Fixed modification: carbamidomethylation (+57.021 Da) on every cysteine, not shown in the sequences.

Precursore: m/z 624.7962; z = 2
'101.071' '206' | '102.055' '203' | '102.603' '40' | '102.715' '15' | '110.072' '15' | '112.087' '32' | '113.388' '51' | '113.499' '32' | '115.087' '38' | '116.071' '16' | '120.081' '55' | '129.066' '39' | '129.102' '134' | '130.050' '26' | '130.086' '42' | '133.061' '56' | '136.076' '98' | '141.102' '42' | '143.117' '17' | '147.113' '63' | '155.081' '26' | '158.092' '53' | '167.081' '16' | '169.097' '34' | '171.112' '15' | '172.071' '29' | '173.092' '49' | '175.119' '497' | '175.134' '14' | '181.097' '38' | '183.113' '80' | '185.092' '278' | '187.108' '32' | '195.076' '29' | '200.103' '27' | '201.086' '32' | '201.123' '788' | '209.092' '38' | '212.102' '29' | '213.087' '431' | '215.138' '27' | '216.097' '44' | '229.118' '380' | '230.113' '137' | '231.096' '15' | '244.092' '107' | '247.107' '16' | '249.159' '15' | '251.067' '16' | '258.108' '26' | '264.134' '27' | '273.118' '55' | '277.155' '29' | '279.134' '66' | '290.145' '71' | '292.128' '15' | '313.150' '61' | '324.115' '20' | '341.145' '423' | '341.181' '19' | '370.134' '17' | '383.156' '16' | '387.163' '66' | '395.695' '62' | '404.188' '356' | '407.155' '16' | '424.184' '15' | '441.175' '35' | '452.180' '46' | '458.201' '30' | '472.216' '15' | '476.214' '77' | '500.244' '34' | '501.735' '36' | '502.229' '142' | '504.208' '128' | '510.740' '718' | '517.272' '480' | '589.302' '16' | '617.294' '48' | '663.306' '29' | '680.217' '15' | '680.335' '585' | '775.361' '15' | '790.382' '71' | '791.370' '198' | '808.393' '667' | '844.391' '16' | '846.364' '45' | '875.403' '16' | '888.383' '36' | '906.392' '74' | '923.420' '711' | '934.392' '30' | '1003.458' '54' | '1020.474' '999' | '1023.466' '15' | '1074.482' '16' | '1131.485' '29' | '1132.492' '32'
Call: VEPDQYINDR (very high, 99%)
Modifications: none | Chemical formula: C53H81N15O20 | Precursor mass error: -0.3 ppm | Explained intensity: 81% | Bonds covered: 8 of 9 | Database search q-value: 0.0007 | Source protein: Aconitate hydratase, mitochondrial (D9Q98_001559, A0A9D4Z034) | Taxon: Chlorella vulgaris | Precursor neutral mass: 1247.578 Da | Residues whose order the peaks leave open: V1-E2
Peak assignments:
101.071	Q immonium
102.055	E immonium
112.087	R-NH3 immonium
136.076	Y immonium
158.092	y1-NH3
175.119	y1
185.092	int(PD-CO)
201.123	a2
213.087	int(PD)
216.097	int(DQ-CO)
229.118	b2
244.092	int(DQ)
249.159	int(YI-CO)
264.134	int(QY-CO)
273.118	y2-NH3
277.155	int(YI)
290.145	y2
292.128	int(QY)
341.145	int(PDQ)
387.163	y3-NH3
395.695	y6-H2O 2+
404.188	y3
407.155	int(DQY)
500.244	y4-NH3
501.735	y8-H2O 2+
502.229	y8-NH3 2+
504.208	int(PDQY)
510.740	y8 2+
517.272	y4
617.294	int(PDQYI)
663.306	y5-NH3
680.335	y5
790.382	y6-H2O
791.370	y6-NH3
808.393	y6
906.392	y7-NH3
923.420	y7
1020.474	y8
1074.482	b9
1132.492	y9-NH3

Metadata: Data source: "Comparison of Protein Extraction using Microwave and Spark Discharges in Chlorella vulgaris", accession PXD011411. Origin (species): Chlorella vulgaris. The sample: material: whole cells; treatment: spark discharge; extract: pellet; time: directly processed. Enzymatic digestion was performed using trypsin. The instrument was Q Exactive, and the fragmentation method was HCD.